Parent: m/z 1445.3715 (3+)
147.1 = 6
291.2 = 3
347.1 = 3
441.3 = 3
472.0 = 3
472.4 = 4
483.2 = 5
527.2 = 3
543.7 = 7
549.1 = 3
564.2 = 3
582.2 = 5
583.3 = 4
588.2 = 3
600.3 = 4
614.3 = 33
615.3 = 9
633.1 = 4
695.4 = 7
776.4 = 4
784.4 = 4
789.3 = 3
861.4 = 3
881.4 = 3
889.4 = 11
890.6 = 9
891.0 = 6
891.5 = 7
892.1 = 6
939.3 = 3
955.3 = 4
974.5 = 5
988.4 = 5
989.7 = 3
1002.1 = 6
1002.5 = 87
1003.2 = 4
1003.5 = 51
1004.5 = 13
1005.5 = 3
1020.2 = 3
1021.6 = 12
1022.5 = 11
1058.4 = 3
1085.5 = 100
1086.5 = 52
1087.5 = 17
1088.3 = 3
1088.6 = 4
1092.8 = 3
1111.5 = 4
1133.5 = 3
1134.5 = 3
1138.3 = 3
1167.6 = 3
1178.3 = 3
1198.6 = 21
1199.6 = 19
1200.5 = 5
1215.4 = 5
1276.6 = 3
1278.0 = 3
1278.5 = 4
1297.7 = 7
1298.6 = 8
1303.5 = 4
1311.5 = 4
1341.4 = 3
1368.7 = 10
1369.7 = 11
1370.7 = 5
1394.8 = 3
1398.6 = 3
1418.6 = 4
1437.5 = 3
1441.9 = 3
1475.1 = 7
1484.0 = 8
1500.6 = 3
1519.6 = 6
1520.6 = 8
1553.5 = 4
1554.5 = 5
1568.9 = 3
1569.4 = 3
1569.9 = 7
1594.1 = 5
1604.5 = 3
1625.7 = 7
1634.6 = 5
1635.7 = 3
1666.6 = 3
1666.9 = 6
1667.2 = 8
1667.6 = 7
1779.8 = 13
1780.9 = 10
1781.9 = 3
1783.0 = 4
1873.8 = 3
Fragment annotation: {"147.1": "y1 +K", "614.3": "y5", "784.4": "y7 +GI", "988.4": "y9 +GM[Oxidation]", "1085.5": "y10 +P", "1198.6": "y11 +I", "1297.7": "y12 +V", "1368.7": "y13 +A", "1666.9": "y31^2", "549.1": "b4", "776.4": "b6 +LN", "889.4": "b7 +L", "1002.5": "b8 +L", "1519.6": "b13", "1634.6": "b14 +D", "1278.0": "b22^2", "861.4": "a7", "974.5": "a8", "1779.8": "y17 or y33^2", "615.3": "y5 M+1", "1086.5": "y10 M+1", "1199.6": "y11 M+1", "1369.7": "y13 M+1", "1635.7": "b14 M+1"}
Peptide call: DRYNLNLLPGM[Oxidation]SEDGVEYDDLEPNSLAVIPGM[Oxidation]GIPEQLK
Conf.: 99%
Modifications: oxidation on M11 and oxidation on M32
Formula: C188H297N47O66S2
Monoisotopic mass: 4333.0770 Da
Precursor mass error: +3.6 ppm
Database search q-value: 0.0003
Order not shown by the fragments: D1-N4, L5-N6, P9-E13, G15-E22, P23-L26, G31-M32, G33-I34, P35-L38

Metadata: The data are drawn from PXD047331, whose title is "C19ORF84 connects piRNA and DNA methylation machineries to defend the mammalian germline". Sample origin: Mus musculus. The digesting enzyme was trypsin. The peptide ions were fragmented by HCD; the mass spectrometer was Orbitrap Fusion Lumos. Fragments were measured at unit resolution, so match them within 0.5 m/z.